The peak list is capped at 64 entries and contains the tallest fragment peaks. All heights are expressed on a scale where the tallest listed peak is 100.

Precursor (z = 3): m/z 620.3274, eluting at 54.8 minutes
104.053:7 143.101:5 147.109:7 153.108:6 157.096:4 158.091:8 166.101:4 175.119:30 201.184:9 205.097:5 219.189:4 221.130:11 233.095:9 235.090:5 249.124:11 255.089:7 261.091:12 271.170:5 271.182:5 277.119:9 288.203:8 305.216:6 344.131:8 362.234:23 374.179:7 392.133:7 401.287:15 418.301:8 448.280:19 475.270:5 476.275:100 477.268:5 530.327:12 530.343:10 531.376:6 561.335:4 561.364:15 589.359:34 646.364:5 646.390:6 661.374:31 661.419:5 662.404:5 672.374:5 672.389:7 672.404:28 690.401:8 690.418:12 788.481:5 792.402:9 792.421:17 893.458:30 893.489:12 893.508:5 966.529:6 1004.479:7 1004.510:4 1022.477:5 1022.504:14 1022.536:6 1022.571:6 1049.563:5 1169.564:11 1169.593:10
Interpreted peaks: 104.053 immonium M | 158.091 y1-NH3 | 175.119 y1 | 221.130 TF-CO internal | 233.095 TM internal | 249.124 TF internal | 261.091 ME internal | 277.119 FE internal | 288.203 y2 | 362.234 b1 | 392.133 MME internal | 401.287 y3 | 448.280 a2 | 476.275 b2 | 530.327 y4 | 561.364 a3 | 589.359 b3 | 661.374 y5 | 672.404 b4-H2O | 690.401 b4 | 792.402 y6 | 893.458 y7 | 966.529 b6 | 1004.479 y8-H2O | 1022.504 y8 | 1049.563 b7-H2O | 1169.564 y9
Top candidate: (+304.21)-GNITFETMMEILR 99%
PTMs: an iTRAQ 8-plex tag on the N-terminus | Monoisotopic mass: 1857.9635 Da | Error: -1.7 ppm | Explained intensity: 66% | Cleavages seen: 12 of 12 | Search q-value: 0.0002 | From protein: Secernin 3 (SCRN3, A0ABI7ZBR8) | Position in protein: 265-277 | Protein's organism: Felis catus

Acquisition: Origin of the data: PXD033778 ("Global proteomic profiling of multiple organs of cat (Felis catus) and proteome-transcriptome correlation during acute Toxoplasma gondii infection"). The sample derives from Felis catus. Protease for the digest: trypsin. Note that the instrument was TripleTOF 5600.